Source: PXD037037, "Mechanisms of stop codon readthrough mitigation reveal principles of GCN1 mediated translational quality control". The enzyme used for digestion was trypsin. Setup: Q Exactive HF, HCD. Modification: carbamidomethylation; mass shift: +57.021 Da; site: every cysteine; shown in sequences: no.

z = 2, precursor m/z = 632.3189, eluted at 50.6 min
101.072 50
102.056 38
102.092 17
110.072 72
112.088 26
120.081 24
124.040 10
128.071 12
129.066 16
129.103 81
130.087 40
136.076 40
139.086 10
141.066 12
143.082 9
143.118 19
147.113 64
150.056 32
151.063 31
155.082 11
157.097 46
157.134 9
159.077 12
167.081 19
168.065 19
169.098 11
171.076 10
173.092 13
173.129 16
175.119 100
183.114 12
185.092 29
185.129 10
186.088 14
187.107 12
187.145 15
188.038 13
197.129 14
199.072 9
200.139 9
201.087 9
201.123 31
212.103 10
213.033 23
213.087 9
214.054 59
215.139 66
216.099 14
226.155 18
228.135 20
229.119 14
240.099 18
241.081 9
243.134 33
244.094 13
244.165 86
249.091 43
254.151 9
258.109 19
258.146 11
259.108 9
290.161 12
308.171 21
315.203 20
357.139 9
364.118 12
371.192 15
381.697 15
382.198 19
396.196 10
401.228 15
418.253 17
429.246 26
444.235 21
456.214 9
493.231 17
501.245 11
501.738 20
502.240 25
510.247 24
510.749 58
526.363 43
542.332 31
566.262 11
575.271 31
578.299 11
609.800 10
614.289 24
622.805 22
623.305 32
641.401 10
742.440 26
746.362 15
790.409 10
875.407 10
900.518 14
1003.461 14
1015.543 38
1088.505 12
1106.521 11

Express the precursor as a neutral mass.
A neutral mass of 1262.623 Da follows from (m/z − 1.00728) × 2.

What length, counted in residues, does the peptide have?
The peptide is 12 residues long.

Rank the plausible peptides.
TM(+15.99)DGTTVLNAPK 0.99

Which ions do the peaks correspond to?
y1-H2O 129.10; y1-NH3 130.09; y1 147.11; b2-CH4SO 185.09; y2-H2O 226.16; y2 244.17; b2 249.09; y3 315.20; b4-CH4SO 357.14; b3 364.12; y4 429.25; y5 542.33; parent-H2O++ 623.31; y6 641.40; y7 742.44; y9 900.52; y10 1015.54

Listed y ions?
y1, y2, y3, y4, y5, y6, y7, y9 and y10.

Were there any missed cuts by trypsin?
Zero missed sites.

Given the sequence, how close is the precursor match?
The expected m/z is 632.3161, making the error +4.4 ppm.